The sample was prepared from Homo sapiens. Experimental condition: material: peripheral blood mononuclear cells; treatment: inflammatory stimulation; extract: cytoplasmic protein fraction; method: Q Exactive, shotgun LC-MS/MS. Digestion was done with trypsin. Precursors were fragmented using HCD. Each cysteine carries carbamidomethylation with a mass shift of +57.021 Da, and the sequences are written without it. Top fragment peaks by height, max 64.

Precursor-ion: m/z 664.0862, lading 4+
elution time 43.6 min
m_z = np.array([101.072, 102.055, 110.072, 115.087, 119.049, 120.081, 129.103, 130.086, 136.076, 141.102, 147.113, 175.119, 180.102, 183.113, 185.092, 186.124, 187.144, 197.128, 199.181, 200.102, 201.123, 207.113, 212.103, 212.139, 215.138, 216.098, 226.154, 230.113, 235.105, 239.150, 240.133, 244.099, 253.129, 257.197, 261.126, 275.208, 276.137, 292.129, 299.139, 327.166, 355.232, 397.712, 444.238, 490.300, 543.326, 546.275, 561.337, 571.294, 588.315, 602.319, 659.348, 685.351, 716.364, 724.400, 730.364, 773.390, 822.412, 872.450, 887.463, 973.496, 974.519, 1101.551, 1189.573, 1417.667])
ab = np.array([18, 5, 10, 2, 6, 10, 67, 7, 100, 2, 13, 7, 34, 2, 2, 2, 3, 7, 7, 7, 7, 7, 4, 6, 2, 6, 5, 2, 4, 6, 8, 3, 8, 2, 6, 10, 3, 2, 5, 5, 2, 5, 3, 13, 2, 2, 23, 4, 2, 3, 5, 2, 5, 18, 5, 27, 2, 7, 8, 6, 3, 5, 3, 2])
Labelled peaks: y1 +K at 147.113; y2 +K at 275.208; y4 +SQ at 490.300; y5 +A at 561.337; y6 +Y at 724.400; y7 +Y at 887.463; y7++ at 444.238; y10 +STN at 1189.573; y13++ +KDI at 773.390; b2 +IM[Oxidation] at 261.126; b5 +KAQ at 588.315; b6 +A at 659.348; b7 +Y at 822.412; y1-H2O at 129.103; y1-NH3 at 130.086; y2-H2O at 257.197; y5-H2O at 543.326; b2-CH4SO at 197.128; b5-NH3 at 571.294; int(IS-H2O) at 183.113; int(GK) at 186.124; int(AQ) at 200.102; int(IS) at 201.123; int(QT-H2O) at 212.103; int(TN) at 216.098; int(QT) at 230.113; int(M[Oxidation]K) at 276.137; int(YQ) at 292.129; Q immonium at 101.072; Y immonium at 136.076
Rank 1: IM[Oxidation]KAQAYQTGKDISTNYYASQKK
Confidence: almost certain
Mods: oxidation on M2 | Chemical formula: C116H185N31O38S | Error: -2.3 ppm | Backbone bonds with an ion: 12 of 22 | From protein: Endoplasmin (HSP90B1, P14625) | Protein positions: 661-683 | Species: Homo sapiens | Neutral mass: 2652.316 Da